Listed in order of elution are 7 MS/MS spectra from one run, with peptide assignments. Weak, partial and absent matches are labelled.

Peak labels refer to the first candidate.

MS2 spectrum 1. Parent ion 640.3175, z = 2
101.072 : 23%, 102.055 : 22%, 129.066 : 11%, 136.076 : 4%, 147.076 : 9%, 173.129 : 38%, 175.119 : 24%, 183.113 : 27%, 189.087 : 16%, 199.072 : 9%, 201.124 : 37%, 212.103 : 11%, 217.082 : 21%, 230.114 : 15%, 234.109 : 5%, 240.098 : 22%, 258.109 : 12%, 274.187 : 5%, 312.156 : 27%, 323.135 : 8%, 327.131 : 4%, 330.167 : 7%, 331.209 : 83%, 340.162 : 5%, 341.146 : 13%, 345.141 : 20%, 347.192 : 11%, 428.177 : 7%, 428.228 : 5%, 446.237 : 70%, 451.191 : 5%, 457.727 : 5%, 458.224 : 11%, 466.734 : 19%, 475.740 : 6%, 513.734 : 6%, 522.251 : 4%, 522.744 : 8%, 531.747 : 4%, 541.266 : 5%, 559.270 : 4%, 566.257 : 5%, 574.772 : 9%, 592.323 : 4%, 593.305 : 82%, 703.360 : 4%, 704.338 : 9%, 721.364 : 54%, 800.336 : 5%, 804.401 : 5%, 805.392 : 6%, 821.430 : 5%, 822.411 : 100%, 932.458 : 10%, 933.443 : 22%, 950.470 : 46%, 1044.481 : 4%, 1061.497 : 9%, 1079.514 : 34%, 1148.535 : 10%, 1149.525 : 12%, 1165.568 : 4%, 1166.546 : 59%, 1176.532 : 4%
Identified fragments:
822.411,y7
331.209,y3
593.305,y5
446.237,y4
1166.546,y10
721.364,y6
950.470,y8
173.129,a2
201.124,b2
1079.514,y9
312.156,b3-H2O
183.113,b2-H2O
175.119,y1
101.072,immonium Q
933.443,y8-NH3
102.055,immonium E
240.098,internal EQ-H2O
217.082,internal SE
345.141,internal SEQ
466.734,y8-H2O++
189.087,internal SE-CO
230.114,internal QT
258.109,internal EQ
1149.525,y10-NH3
458.224,b4
212.103,internal QT-H2O
1148.535,y10-H2O
932.458,y8-H2O
704.338,y6-NH3
574.772,y10-H2O++
1061.497,y9-H2O
199.072,internal SE-H2O
330.167,b3
475.740,y8++
805.392,y7-NH3
804.401,y7-H2O
274.187,y2
428.228,y4-H2O
541.266,b5-H2O
327.131,internal SEQ-H2O
531.747,y9-NH3++
559.270,b5
Top candidate: ISEQTQFN[+0.9840]GVR
How sure: secure
Neutral mass: 1278.620 Da

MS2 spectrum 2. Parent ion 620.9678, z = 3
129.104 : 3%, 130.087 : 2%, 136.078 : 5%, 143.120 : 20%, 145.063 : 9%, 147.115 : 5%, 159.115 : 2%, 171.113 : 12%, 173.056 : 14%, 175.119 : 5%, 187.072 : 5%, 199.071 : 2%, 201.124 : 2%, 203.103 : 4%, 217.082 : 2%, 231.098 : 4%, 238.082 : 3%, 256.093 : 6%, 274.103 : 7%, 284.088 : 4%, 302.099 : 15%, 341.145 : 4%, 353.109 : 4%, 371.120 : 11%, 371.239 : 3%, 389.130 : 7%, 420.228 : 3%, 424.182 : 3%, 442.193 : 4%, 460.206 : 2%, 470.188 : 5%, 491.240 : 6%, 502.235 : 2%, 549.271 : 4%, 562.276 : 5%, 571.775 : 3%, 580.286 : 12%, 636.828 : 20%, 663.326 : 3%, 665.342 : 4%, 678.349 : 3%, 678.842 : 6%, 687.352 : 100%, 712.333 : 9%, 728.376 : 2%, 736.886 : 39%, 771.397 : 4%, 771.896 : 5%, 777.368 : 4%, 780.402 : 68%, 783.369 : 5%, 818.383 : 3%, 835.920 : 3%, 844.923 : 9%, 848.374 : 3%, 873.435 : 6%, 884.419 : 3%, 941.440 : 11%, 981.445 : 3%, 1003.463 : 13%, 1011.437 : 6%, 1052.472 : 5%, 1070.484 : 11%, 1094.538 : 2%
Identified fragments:
687.352,y12++
780.402,y14++
736.886,y13++
636.828,y11++
302.099,b3
173.056,b2
1003.463,y9
580.286,y10++
371.120,b4-H2O
145.063,a2
844.923,y15++
389.130,b4
274.103,a3
491.240,y4
873.435,y16++
678.842,y12-NH3++
175.119,y1
562.276,y5
771.896,y14-NH3++
187.072,internal GE
470.188,b5-H2O
284.088,b3-H2O
771.397,y14-H2O++
442.193,internal PENT
341.145,internal PEN
777.368,y7
371.239,internal TLR
678.349,y12-H2O++
835.920,y15-H2O++
663.326,y6
571.775,y10-NH3++
199.071,internal ES-H2O
502.235,y9++
728.376,y13-NH3++
217.082,internal ES
201.124,internal VT
Top candidate: N[+0.9840]GESVTLRPENTAGC[+57.0215]VR
How sure: uncertain
Neutral mass: 1859.882 Da

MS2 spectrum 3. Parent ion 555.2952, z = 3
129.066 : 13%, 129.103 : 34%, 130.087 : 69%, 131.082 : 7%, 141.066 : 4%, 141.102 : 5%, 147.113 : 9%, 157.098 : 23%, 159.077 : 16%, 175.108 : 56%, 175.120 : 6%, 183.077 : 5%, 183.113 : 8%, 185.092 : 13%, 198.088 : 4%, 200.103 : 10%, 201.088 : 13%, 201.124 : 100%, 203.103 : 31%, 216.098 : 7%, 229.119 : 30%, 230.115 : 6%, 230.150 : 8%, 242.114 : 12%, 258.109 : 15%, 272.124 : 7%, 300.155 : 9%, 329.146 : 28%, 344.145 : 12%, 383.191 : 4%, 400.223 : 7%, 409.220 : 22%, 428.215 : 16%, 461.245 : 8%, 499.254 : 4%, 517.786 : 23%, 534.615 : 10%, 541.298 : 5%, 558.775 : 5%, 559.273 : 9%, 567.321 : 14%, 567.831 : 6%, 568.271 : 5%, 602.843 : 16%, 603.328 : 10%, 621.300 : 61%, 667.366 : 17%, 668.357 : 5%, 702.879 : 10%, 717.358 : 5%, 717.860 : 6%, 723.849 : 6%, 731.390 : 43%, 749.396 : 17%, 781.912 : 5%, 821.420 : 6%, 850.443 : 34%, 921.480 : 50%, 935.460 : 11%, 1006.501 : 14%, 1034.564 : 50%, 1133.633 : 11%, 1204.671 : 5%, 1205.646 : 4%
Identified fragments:
621.300,y5
175.108,a2
1034.564,y9
921.480,y8
731.390,y14++
850.443,y7
203.103,b2
329.146,internal GAEA
517.786,y9++
409.220,y3
749.396,y6
667.366,y12++
159.077,internal TG
602.843,y11++
258.109,internal GAE
567.321,y10++
129.066,internal GA
201.088,internal AE
185.092,b2-H2O
242.114,b3-H2O
1133.633,y10
702.879,y13++
300.155,internal EAV
230.150,internal TK
461.245,y8++
272.124,internal AEA
131.082,internal TG-CO
567.831,y10++ isotope
175.120,y1
230.115,internal TGA
1204.671,y11
781.912,y15++
183.077,internal AE-H2O
141.066,internal TG-H2O
Top candidate: TTGAEAVLATKPDYAR
How sure: secure
Neutral mass: 1662.864 Da

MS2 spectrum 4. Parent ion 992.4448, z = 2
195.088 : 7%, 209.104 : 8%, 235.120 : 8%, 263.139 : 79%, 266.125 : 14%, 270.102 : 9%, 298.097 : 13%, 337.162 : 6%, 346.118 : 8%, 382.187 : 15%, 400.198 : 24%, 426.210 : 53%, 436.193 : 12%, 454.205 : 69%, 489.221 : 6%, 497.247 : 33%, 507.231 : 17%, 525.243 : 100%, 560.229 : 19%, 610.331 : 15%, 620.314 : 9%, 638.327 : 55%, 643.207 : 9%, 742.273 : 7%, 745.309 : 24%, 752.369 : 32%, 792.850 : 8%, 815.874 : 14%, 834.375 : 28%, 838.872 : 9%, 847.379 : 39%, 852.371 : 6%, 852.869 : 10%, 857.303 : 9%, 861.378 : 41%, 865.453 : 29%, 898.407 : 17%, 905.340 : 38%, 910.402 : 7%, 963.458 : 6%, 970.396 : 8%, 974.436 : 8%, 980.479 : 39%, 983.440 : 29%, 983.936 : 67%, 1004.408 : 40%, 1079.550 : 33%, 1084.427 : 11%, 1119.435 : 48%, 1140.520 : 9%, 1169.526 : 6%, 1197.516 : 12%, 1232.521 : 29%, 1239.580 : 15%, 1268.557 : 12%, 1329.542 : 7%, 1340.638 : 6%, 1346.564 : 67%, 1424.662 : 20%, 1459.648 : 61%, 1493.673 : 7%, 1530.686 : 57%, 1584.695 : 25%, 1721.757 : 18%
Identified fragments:
525.243,b6
263.139,y2
454.205,b5
1346.564,y11
983.936,precursor-NH3++
1459.648,y12
1530.686,y13
638.327,b7
426.210,a5
1119.435,y9
861.378,b16++
1004.408,y8
980.479,b10
905.340,y7
1079.550,b11
497.247,a6
752.369,b8
983.440,precursor-H2O++
865.453,b9
1232.521,y10
834.375,y14++
1584.695,b15
745.309,y6
400.198,y3
1424.662,b14
560.229,y4
1721.757,b16
898.407,y16++
507.231,b6-H2O
1239.580,b12
610.331,a7
382.187,y3-H2O
266.125,internal AGH
298.097,internal C[+57.0215]H
436.193,b5-H2O
852.869,b16-NH3++
270.102,internal C[+57.0215]H-CO
792.850,b15++
346.118,internal C[+57.0215]GQ
235.120,internal HP
209.104,internal HA
195.088,internal GH
1329.542,y11-NH3
337.162,internal AGHA
963.458,b10-NH3
852.371,b16-H2O++
Top candidate: STAGHALNLDVC[+57.0215]GQC[+57.0215]HPF
How sure: secure
Neutral mass: 1982.875 Da

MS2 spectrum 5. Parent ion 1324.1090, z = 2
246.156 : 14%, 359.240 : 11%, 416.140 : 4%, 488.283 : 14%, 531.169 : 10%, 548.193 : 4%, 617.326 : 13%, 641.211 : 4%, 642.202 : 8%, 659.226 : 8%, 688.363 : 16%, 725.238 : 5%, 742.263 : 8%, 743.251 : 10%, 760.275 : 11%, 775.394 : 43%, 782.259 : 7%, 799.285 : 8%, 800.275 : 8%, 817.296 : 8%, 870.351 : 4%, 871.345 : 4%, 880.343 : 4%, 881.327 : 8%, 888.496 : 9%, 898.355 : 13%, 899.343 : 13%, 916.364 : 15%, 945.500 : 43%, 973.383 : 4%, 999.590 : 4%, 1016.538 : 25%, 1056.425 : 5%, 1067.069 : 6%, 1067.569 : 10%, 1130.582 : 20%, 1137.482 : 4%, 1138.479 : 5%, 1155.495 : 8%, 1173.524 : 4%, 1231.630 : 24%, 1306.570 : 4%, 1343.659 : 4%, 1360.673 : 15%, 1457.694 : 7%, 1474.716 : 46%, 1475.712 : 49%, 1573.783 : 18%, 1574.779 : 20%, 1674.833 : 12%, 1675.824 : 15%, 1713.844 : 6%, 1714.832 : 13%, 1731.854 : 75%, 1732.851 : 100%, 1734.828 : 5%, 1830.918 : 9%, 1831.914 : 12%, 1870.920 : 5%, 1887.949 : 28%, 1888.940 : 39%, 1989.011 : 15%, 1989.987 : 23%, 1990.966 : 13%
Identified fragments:
1732.851,y17 isotope
1731.854,y17
1475.712,y14 isotope
1474.716,y14
945.500,y9
775.394,y7
1888.940,y19 isotope
1887.949,y19
1016.538,y10
1231.630,y12
1130.582,y11
1574.779,y15 isotope
1573.783,y15
688.363,y6
1675.824,y16 isotope
916.364,b9
1360.673,y13
488.283,y4
246.156,y2
899.343,b9-NH3
617.326,y5
898.355,b9-H2O
1714.832,y17-NH3
1831.914,y18 isotope
1674.833,y16
359.240,y3
760.275,b7
531.169,b5
743.251,b7-NH3
1830.918,y18
800.275,b8-NH3
742.263,b7-H2O
817.296,b8
1155.495,b12-H2O
799.285,b8-H2O
642.202,b6-NH3
659.226,b6
1457.694,y14-NH3
1713.844,y17-H2O
1056.425,b11-H2O
1870.920,y19-NH3
641.211,b6-H2O
416.140,b4
973.383,b10
Top candidate: N[+0.9840]ADNDQTGVGTVNETNAGLSAEELAR
How sure: favoured
Alternative assignments: NADN[+0.9840]DQTGVGTVNETNAGLSAEELAR (outside chance)
Neutral mass: 2646.203 Da

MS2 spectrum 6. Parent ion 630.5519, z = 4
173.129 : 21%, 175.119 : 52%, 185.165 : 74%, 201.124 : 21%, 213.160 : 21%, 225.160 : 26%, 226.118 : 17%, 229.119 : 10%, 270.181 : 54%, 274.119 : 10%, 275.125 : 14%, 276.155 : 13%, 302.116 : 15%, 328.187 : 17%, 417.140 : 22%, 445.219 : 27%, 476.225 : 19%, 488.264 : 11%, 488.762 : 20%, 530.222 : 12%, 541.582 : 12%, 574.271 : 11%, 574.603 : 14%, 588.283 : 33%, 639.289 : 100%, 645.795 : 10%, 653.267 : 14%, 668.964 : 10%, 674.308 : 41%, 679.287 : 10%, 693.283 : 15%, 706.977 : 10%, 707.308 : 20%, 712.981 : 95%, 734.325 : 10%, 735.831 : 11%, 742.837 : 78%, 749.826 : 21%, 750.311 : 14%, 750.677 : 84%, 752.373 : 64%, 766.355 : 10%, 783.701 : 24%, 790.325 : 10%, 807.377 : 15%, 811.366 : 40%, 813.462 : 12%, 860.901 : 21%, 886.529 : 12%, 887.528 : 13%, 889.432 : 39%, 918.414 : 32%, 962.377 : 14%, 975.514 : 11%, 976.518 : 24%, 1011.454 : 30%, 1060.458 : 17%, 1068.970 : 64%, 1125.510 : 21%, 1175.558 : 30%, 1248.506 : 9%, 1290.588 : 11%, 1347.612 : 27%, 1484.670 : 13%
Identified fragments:
639.289,y4
712.981,y17+++
750.677,y18+++
742.837,y12++
185.165,internal VI-CO
752.373,y5
1068.970,y17++
270.181,b3
175.119,y1
674.308,y11++
811.366,y13++
889.432,y6
588.283,y9++
918.414,y15++
1011.454,y16++
1175.558,y9
1347.612,y11
445.219,y6++
783.701,y19+++
417.140,internal DWD
1125.510,y18++
213.160,internal VI
201.124,internal ID-CO
860.901,y14++
476.225,y3
328.187,internal VID
1060.458,y17-NH3++
302.116,internal DW
807.377,y20+++
275.125,internal HH
574.603,y14+++ isotope
1484.670,y12
530.222,internal IDWD
574.271,y14+++
1290.588,y10
274.119,internal DW-CO
229.119,internal ID
645.795,y10++
734.325,y12-NH3++
Top candidate: VAVIDWDVHHGN[+0.9840]GTQHIYWDR
How sure: secure
Neutral mass: 2518.178 Da

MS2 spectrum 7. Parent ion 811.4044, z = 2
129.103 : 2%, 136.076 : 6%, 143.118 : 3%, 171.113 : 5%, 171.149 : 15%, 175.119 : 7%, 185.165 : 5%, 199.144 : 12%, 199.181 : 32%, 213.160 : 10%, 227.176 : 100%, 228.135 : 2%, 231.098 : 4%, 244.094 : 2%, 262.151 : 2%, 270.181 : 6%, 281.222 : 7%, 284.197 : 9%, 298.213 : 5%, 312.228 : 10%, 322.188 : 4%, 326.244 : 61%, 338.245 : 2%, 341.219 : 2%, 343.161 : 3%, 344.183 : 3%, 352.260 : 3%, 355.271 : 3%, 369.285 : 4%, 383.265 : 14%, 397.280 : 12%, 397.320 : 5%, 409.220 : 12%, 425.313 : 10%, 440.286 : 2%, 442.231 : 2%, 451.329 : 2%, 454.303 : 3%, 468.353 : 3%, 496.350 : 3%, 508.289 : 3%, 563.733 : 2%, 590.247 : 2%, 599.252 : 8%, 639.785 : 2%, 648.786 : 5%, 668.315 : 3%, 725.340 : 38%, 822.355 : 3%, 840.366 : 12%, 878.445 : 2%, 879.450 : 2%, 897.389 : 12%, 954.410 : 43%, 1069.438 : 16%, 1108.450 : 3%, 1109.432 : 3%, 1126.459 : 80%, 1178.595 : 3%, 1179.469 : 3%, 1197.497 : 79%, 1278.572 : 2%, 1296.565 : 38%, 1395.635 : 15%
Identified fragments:
227.176,b2
1126.459,y11
1197.497,y12
326.244,b3
954.410,y9
1296.565,y13
725.340,y6
199.181,a2
1069.438,y10
1395.635,y14
171.149,internal VV-CO
383.265,internal LVVA
840.366,y7
199.144,internal VV
897.389,y8
409.220,y3
425.313,b4
312.228,internal LVV
213.160,internal LV
599.252,y12++
175.119,y1
270.181,internal VVA
171.113,internal VA
185.165,internal LV-CO
397.320,a4
648.786,y13++
322.188,y2
343.161,internal VAGD
496.350,b5
508.289,y4
822.355,y7-H2O
1108.450,y11-H2O
668.315,y5
468.353,a5
143.118,internal VA-CO
1109.432,y11-NH3
244.094,internal AGD
879.450,b10-H2O
228.135,internal VAG
639.785,y13-H2O++
590.247,y12-H2O++
563.733,y11++
Top candidate: ILVVAGDGGN[+0.9840]GC[+57.0215]VSFR
How sure: secure
Neutral mass: 1620.794 Da

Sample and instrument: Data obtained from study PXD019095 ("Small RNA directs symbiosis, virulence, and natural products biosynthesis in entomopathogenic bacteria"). The sample under study is from Photorhabdus laumondii. The proteins were cleaved with trypsin. The measurements were made on Q Exactive.